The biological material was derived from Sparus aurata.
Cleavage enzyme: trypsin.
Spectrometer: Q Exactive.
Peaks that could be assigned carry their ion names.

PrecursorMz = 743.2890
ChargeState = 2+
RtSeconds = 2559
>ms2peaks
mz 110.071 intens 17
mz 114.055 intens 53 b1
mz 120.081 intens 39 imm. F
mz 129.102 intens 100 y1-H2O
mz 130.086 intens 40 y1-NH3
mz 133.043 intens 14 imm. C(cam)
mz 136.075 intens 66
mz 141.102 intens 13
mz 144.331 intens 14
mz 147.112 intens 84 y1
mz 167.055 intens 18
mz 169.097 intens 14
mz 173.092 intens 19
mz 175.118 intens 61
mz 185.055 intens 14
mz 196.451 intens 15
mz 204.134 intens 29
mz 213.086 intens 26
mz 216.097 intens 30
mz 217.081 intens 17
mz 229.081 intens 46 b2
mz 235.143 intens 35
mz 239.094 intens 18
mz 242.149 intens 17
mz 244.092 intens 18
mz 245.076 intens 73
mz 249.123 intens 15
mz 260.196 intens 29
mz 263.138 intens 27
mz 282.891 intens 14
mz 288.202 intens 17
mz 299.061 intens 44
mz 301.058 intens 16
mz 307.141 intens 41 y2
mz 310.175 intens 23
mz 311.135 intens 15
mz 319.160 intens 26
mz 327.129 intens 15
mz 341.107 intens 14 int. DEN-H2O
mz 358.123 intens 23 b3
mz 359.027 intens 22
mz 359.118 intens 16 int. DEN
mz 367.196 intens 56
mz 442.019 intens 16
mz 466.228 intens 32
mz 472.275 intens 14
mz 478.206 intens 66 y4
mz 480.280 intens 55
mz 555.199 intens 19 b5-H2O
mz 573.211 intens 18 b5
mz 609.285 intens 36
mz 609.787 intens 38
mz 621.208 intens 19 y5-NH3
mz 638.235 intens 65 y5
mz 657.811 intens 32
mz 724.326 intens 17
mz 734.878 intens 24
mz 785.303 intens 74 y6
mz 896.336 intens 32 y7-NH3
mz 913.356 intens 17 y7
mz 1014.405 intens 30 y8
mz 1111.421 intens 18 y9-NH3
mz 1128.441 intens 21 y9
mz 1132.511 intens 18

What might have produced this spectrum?
(+42.01)-ADENTQFC(+57.02)GNC(+57.02)K
P(correct): 0.99

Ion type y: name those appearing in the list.
y1, y2, y4, y5, y6, y7, y8 and y9.